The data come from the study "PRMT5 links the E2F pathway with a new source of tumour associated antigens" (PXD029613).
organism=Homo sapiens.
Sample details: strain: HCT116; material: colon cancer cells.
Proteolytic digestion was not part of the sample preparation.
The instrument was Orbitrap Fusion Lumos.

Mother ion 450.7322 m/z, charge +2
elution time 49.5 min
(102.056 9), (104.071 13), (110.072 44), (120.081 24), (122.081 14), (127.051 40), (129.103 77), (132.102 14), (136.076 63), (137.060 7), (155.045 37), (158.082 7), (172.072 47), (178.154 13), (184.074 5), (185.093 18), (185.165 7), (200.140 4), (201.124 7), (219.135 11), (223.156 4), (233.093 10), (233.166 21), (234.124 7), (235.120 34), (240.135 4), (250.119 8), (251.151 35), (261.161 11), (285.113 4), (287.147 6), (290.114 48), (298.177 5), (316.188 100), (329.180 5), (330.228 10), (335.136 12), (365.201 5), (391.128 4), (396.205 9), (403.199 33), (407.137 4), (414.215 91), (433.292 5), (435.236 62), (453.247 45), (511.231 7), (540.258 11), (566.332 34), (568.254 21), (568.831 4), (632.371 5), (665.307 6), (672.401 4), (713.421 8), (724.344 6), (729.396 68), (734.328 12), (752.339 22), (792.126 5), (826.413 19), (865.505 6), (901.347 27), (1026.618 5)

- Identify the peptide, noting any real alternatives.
  #1 GNYLHPSL - 0.99

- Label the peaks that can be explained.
  110.072 H immonium | 132.102 y1 | 136.076 Y immonium | 155.045 b2-NH3 | 172.072 b2 | 185.093 int(PS) | 201.124 y2-H2O | 219.135 y2 | 223.156 int(LH-CO) | 235.120 int(HP) | 251.151 int(LH) | 298.177 y3-H2O | 316.188 y3 | 335.136 b3 | 365.201 y6(2+) | 414.215 int(YLH) | 435.236 y4-H2O | 453.247 y4 | 566.332 y5 | 568.254 b5-NH3 | 665.307 b6-NH3 | 729.396 y6 | 752.339 b7-NH3 | 826.413 y7-NH3

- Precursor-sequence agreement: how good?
  Against the calculated m/z of 450.7323, the error is -0.3 ppm.

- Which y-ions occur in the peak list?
  y1, y2, y3, y4, y5 and y6.